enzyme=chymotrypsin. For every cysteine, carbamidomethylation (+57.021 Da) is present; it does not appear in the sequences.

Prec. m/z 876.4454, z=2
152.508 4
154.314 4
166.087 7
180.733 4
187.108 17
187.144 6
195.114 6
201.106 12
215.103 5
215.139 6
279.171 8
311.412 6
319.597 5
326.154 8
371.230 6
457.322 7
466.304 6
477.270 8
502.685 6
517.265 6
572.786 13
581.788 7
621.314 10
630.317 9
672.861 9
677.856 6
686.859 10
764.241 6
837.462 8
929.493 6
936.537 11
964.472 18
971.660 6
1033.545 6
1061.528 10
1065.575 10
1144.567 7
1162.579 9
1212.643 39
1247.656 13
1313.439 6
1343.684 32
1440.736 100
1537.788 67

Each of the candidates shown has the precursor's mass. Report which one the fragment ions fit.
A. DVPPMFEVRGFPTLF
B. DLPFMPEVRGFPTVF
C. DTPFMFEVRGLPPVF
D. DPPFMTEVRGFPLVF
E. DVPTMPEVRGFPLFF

A

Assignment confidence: 99%
Peak assignments: y12 (1440.74) | y13 (1537.79) | y10 (1212.64) | y11 (1343.68) | a2 (187.11) | y8 (936.54) | y9 (1065.58) | y7 (837.46) | y2 (279.17) | y4 (477.27) | int PPM (326.15) | y1 (166.09) | int TL (215.14) | int PP (195.11) | int TL-CO (187.14) | b2 (215.10)